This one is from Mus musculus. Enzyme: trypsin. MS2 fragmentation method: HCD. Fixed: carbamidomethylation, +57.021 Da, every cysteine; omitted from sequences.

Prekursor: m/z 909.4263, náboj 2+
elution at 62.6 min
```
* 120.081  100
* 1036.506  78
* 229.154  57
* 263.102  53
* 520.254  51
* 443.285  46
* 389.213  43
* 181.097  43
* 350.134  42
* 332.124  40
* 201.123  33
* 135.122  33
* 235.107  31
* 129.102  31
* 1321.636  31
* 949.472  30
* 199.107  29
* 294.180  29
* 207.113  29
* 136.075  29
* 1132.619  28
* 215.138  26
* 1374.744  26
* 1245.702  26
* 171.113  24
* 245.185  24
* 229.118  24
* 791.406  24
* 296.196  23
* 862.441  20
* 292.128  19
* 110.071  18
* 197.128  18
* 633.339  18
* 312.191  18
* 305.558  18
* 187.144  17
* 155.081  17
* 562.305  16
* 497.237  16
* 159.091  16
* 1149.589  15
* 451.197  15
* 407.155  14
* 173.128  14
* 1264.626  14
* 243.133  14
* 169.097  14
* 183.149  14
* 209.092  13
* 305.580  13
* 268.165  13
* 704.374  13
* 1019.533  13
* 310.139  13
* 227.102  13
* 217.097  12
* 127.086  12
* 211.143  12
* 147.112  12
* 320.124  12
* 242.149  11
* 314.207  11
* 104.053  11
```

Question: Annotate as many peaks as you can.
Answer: 120.081 is immonium F; 1036.506 is y11; 263.102 is b2; 520.254 is y5; 389.213 is y4; 350.134 is b3; 332.124 is b3-H2O; 201.123 is y2-NH3; 235.107 is a2; 129.102 is y1-H2O; 1321.636 is y14; 949.472 is y10; 229.118 is internal DL; 791.406 is y8; 862.441 is y9; 292.128 is internal SFG; 633.339 is y6; 1149.589 is y12; 407.155 is internal DSFG; 1264.626 is y13; 704.374 is y7; 147.112 is y1; 320.124 is internal FGD; 104.053 is immonium M

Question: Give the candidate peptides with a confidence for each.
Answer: FDSFGDLSSASAIMGNAK
Certainty: 0.99

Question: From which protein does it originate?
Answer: Hemoglobin subunit beta-1 (Hbb-b1, P02088), residues 43 to 60 (not unique: other genes encoding it, 3).

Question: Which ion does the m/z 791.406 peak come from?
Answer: You are looking at y8 at m/z 791.406, which corresponds to the last 8 residues (SAIMGNAK), charge 1+.